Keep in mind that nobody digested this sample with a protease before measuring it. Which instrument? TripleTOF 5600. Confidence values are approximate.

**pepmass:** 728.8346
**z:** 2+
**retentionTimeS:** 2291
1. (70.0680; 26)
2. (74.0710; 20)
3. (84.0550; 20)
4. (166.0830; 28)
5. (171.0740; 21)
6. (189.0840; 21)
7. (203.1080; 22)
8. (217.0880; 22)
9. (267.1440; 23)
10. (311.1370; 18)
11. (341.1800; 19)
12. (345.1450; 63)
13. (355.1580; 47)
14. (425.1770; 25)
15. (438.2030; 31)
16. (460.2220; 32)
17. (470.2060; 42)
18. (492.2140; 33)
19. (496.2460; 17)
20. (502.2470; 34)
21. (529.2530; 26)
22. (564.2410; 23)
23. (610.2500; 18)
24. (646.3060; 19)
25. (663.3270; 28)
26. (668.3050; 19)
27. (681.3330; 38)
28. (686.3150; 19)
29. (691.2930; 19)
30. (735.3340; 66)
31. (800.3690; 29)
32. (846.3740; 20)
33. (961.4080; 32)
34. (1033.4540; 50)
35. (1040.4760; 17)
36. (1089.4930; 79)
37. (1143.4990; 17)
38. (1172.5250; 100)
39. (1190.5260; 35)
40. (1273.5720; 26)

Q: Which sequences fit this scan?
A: SEQFKDPEQTTF
Confidence: 99%

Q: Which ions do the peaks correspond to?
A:
m/z 166.08: y1
m/z 496.25: y4
m/z 345.15: b3
m/z 492.21: b4
m/z 735.33: b6
m/z 961.41: b8
m/z 1089.49: b9
m/z 1190.53: b10
m/z 646.31: b11^2
m/z 1172.53: b10-H2O
m/z 1273.57: b11-H2O
m/z 189.08: a2
m/z 70.07: imm P